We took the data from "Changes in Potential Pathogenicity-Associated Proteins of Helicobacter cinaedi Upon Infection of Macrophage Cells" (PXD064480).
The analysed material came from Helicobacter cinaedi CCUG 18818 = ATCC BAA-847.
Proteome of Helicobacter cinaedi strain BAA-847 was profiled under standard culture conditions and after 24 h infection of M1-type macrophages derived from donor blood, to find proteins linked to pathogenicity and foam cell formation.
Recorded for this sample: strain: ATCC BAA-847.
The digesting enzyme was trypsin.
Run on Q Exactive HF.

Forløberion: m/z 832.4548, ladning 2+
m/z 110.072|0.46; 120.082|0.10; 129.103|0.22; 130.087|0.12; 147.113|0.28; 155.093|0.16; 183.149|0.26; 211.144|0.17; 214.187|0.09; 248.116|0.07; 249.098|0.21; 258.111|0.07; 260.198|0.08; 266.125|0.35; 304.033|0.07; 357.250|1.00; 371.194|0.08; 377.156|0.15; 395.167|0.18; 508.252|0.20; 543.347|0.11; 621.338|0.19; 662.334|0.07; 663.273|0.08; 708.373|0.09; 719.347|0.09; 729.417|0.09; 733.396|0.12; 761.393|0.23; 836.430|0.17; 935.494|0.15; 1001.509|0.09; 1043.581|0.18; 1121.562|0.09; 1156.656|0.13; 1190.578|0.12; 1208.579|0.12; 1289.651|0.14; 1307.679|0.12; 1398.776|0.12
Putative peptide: HQEILSQVADSVPIK [0.99]
Modifications: none | Molecular formula: C73H122N20O24 | Calculated monoisotopic mass: 1662.8941 Da | Bonds covered: 12 of 14 | Order not fixed by the main ion series: H1-Q2, A9-D10
Annotation:
m/z 110.072|0.46 H immonium; 120.082|0.10 unassigned; 129.103|0.22 y1-H2O; 130.087|0.12 y1-NH3; 147.113|0.28 y1; 155.093|0.16 unassigned; 183.149|0.26 int(PI-CO); 211.144|0.17 int(PI); 214.187|0.09 unassigned; 248.116|0.07 b2-H2O; 249.098|0.21 b2-NH3; 258.111|0.07 int(QE); 260.198|0.08 y2; 266.125|0.35 b2; 304.033|0.07 unassigned; 357.250|1.00 y3; 371.194|0.08 int(QEI); 377.156|0.15 b3-H2O; 395.167|0.18 b3; 508.252|0.20 b4; 543.347|0.11 y5; 621.338|0.19 b5; 662.334|0.07 unassigned; 663.273|0.08 unassigned; 708.373|0.09 b6; 719.347|0.09 unassigned; 729.417|0.09 y7; 733.396|0.12 unassigned; 761.393|0.23 unassigned; 836.430|0.17 b7; 935.494|0.15 b8; 1001.509|0.09 unassigned; 1043.581|0.18 y10; 1121.562|0.09 b10; 1156.656|0.13 y11; 1190.578|0.12 b11-H2O; 1208.579|0.12 b11; 1289.651|0.14 b12-H2O; 1307.679|0.12 b12; 1398.776|0.12 y13